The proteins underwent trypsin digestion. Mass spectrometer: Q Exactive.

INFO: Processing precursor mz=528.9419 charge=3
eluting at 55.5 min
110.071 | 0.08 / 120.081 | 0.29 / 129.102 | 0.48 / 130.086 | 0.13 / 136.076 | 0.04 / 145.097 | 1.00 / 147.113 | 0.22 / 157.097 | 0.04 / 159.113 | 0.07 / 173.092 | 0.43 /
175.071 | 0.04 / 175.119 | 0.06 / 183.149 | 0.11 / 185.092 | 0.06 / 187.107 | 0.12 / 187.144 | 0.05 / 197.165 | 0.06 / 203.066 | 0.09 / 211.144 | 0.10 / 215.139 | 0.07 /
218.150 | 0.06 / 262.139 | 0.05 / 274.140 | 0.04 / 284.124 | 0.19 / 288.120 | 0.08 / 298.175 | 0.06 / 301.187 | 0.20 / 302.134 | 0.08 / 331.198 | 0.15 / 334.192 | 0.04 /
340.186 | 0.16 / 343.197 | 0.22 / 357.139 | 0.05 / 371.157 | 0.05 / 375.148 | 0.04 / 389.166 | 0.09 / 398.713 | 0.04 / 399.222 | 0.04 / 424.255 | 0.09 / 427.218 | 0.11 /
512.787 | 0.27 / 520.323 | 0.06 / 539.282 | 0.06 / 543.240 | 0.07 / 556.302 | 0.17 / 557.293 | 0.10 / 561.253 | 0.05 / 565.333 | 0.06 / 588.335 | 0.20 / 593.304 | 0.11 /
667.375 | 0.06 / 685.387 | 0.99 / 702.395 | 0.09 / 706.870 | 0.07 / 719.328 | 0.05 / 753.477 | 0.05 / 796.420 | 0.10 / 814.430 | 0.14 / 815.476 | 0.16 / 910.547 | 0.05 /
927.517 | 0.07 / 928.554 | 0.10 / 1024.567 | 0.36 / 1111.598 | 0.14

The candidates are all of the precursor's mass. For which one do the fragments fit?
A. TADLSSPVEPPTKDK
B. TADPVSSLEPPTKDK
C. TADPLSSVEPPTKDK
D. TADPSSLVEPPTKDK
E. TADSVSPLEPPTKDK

E, sequence TADSVSPLEPPTKDK.

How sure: confident, 99%
Assigned peaks: 129.10 -> y1-H2O; 130.09 -> y1-NH3; 145.10 -> a2; 147.11 -> y1; 157.10 -> int. SP-CO; 173.09 -> b2; 175.07 -> int. DS-CO; 183.15 -> int. PL-CO; 185.09 -> int. SP; 187.11 -> y3-NH3(2+); 203.07 -> int. DS; 211.14 -> int. PL; 262.14 -> y2; 274.14 -> int. SVS; 284.12 -> int. DSV-H2O; 288.12 -> b3; 298.18 -> int. SPL; 302.13 -> int. DSV; 334.19 -> y6-H2O(2+); 340.19 -> int. PLE; 343.20 -> y6(2+); 357.14 -> b4-H2O; 375.15 -> b4; 389.17 -> int. DSVS; 398.71 -> y7-H2O(2+); 424.26 -> int. PPTK; 427.22 -> int. SPLE; 512.79 -> y9(2+); 539.28 -> int. PPTKD; 543.24 -> b6-H2O; 556.30 -> y10(2+); 561.25 -> b6; 588.34 -> y5; 667.38 -> y6-H2O; 685.39 -> y6; 706.87 -> y13(2+); 796.42 -> y7-H2O; 814.43 -> y7; 927.52 -> y8; 1024.57 -> y9; 1111.60 -> y10